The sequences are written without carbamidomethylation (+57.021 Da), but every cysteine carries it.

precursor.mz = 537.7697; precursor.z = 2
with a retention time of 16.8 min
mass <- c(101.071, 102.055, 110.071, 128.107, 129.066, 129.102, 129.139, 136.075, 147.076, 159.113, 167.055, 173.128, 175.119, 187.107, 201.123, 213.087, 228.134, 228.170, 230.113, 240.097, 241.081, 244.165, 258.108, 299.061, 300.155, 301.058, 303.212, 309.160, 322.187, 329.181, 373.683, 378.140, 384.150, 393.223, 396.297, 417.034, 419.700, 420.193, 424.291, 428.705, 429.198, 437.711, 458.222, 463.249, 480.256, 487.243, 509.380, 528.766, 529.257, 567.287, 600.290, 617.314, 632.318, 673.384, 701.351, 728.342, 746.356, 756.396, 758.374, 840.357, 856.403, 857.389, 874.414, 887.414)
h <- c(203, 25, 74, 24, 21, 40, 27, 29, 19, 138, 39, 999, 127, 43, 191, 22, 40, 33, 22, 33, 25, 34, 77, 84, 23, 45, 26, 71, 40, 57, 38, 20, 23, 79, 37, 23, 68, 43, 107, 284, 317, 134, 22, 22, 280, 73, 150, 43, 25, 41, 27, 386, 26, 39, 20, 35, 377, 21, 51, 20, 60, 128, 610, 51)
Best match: TVQEHSAFR
Match confidence: 0.99
Modifications: none | Molecular formula: C46H71N15O15 | Calculated mass: 1073.5254 Da | Precursor error: -0.5 ppm | Precursor neutral mass: 1073.525 Da
What each peak is: 101.071 = imm. Q, 102.055 = imm. E, 110.071 = imm. H, 173.128 = a2, 175.119 = y1, 201.123 = b2, 228.134 = VQ internal, 230.113 = QE-CO internal, 240.097 = QE-H2O internal, 258.108 = QE internal, 300.155 = y5-H2O^2+, 309.160 = y5^2+, 322.187 = y2, 329.181 = b3, 373.683 = y6^2+, 393.223 = y3, 428.705 = y7-H2O^2+, 429.198 = y7-NH3^2+, 437.711 = y7^2+, 458.222 = b4, 480.256 = y4, 487.243 = y8^2+, 528.766 = p-H2O^2+, 529.257 = p-NH3^2+, 600.290 = y5-NH3, 617.314 = y5, 728.342 = y6-H2O, 746.356 = y6, 856.403 = y7-H2O, 857.389 = y7-NH3, 874.414 = y7

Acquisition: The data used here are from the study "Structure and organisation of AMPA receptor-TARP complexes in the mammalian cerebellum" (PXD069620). Biological source: Sus scrofa domesticus. Experimental condition: material: cerebellar synaptosome AMPA receptor complexes; treatment: GluA4 nanobody (Nb74) pull-down. Enzyme used for proteolysis: trypsin. The instrument in this experiment was Q Exactive Plus; ions were fragmented by HCD.